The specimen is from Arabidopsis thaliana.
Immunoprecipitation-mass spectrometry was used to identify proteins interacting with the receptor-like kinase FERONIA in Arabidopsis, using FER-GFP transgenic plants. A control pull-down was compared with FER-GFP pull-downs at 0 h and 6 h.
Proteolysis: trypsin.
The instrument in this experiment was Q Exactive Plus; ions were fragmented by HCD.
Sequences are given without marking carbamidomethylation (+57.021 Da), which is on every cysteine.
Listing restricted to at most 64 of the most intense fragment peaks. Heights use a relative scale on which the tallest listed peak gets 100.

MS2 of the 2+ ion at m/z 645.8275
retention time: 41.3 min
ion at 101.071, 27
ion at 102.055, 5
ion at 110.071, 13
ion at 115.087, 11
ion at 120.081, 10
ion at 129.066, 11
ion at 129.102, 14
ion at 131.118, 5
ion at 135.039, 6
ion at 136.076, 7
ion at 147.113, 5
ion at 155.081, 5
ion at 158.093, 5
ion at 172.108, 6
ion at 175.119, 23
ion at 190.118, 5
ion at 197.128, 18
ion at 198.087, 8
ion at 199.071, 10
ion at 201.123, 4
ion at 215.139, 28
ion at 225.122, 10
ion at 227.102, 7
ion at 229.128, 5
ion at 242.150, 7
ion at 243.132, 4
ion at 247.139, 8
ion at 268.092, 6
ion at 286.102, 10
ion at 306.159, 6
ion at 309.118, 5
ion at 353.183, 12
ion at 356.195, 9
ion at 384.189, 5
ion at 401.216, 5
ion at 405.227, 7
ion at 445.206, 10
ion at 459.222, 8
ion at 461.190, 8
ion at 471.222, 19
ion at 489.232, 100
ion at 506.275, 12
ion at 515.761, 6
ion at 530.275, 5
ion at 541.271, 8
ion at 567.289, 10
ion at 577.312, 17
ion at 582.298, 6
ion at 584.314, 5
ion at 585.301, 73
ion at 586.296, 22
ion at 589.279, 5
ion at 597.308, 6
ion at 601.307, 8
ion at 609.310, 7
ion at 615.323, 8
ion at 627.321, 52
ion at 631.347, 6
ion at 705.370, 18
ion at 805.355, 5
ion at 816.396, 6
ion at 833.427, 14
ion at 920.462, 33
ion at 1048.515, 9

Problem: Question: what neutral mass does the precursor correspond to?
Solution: 1289.640 Da, where the mass equals 2 times (m/z − 1.00728).

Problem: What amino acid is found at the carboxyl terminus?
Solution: Arginine, R.

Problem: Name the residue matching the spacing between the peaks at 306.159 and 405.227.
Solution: Difference 99.068, in line with valine (V) (residue mass 99.068).

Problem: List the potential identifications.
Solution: {"EIQSQQATVMR": "99%"}

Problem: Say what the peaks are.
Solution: {"175.119": "y_1", "306.159": "y_2", "405.227": "y_3", "506.275": "y_4", "577.312": "y_5", "705.370": "y_6", "833.427": "y_7", "920.462": "y_8", "1048.515": "y_9", "243.132": "b_2", "158.093": "y_1-NH3", "816.396": "y_7-NH3", "515.761": "y_9-H2O 2+", "225.122": "b_2-H2O", "102.055": "a_1", "215.139": "a_2", "101.071": "Q immonium"}

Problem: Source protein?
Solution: Calcium-transporting ATPase 1, endoplasmic reticulum-type (ECA1, P92939), residues 146 to 156 (other genes whose proteins hold it: 6).

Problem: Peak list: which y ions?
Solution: y1, y2, y3, y4, y5, y6, y7, y8 and y9.

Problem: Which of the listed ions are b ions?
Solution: b2.

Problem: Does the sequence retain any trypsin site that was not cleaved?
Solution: No.